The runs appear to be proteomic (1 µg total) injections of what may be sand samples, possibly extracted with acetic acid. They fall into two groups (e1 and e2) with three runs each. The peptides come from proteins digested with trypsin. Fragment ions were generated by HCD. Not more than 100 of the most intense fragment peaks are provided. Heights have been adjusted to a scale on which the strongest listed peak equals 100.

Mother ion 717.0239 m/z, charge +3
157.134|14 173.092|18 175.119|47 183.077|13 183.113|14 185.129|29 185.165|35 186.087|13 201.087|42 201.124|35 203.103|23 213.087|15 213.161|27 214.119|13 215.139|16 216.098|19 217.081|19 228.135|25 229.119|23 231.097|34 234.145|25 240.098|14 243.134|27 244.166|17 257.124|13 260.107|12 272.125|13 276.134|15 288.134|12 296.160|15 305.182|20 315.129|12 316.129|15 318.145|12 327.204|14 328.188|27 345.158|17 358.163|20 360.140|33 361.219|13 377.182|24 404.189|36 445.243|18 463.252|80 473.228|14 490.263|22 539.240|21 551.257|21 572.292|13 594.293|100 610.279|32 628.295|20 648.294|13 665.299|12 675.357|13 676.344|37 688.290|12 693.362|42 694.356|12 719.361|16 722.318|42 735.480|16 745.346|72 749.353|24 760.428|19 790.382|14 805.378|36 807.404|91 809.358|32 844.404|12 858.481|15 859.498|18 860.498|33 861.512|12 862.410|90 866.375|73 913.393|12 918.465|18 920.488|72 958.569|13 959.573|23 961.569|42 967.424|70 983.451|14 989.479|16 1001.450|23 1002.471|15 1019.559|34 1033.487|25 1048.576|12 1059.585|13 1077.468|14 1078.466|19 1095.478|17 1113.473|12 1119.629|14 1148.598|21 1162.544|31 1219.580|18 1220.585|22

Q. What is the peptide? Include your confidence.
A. EALENASTNAEVLNVMGTASK, confident

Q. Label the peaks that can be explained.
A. a2 173.092; b2-H2O 183.077; b2 201.087; y2 234.145; b3-H2O 296.160; y3 305.182; int. ENA 315.129; int. VLN 327.204; int. NVM 345.158; y5-H2O 445.243; y5 463.252; y6 594.293; b6-H2O 610.279; b6 628.295; y7 693.362; y8-NH3 790.382; y8 807.404; b9-NH3 913.393; y9 920.488; b10-H2O 983.451; b10 1001.450; y10 1019.559; b11-NH3 1113.473; y11 1148.598

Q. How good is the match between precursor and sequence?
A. Taking 717.0196 as the calculated m/z, the error equals +6.0 ppm.

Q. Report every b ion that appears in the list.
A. b2, b6 and b10.

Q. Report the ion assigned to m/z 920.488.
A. Peak at m/z 920.488, assigned y9: the last 9 residues (LNVMGTASK), charge 1+.

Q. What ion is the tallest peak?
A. That peak, m/z 594.293, is y6: the last 6 residues (MGTASK), charge 1+.